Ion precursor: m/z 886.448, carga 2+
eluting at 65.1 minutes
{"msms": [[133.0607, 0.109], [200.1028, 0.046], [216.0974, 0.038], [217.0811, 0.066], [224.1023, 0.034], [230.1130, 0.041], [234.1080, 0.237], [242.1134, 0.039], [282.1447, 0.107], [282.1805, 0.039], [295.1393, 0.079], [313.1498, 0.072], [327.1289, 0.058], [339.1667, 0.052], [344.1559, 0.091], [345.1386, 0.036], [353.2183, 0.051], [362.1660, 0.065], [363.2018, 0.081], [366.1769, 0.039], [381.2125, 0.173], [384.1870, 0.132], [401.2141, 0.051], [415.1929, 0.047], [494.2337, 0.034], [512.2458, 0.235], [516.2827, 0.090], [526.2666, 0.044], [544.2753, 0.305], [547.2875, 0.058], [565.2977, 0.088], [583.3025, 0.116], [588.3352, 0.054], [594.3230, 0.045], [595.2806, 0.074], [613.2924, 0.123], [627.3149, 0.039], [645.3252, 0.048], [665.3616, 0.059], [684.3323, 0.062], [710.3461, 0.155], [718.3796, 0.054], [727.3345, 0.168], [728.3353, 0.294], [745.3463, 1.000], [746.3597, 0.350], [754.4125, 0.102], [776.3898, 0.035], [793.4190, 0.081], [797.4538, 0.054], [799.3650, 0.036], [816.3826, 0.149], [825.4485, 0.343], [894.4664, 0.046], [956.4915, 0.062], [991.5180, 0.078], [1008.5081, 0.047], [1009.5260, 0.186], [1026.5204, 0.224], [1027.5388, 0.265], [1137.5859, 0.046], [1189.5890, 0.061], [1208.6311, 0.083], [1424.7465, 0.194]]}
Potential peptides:
  TTPPSVYPLAPGSAAQTN	90%
Mods: none
Chemical formula: C78H122N20O27
Calculated monoisotopic mass: 1770.8788 Da
Matched intensity: 58%
Measured neutral mass: 1770.881 Da
Peptide ends: one end was not made by the enzyme
Order not fixed by the main ion series: T1-V6, P8-L9, P11-A15
Annotation:
ion	m/z
y8	745.35
internal-PPSVY	544.28
b10	1027.54
y2	234.11
internal-PGSAAQ	512.25
y11	1026.52
b10-H2O	1009.53
internal-PPSV	381.21
y8-H2O	727.33
y9	816.38
internal-PGSAA	384.19
b6	583.30
y1	133.06
b3-H2O	282.14
y3-H2O	344.16
b6-H2O	565.30
internal-APGS	313.15
y2-NH3	217.08
y3	362.17
y12	1189.59
y11-H2O	1008.51
y4-H2O	415.19
internal-AQ	200.10
internal-QT	230.11
internal-PLA	282.18
internal-PGS	242.11
y2-H2O	216.10
y3-NH3	345.14
y9-NH3	799.37
internal-PGS-H2O	224.10

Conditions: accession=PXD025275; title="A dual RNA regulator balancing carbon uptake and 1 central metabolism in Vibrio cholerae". The biological source of the sample is Vibrio cholerae O1 biovar El Tor str. N16961. Sample details: material: cell lysate immunoprecipitate; genotype: wild type with SPA-tagged vcdP over-expression plasmid; treatment: anti-FLAG pull-down; medium: LB; time: mid-log phase. The sample was digested using trypsin. Instrument: Q Exactive Plus, HCD.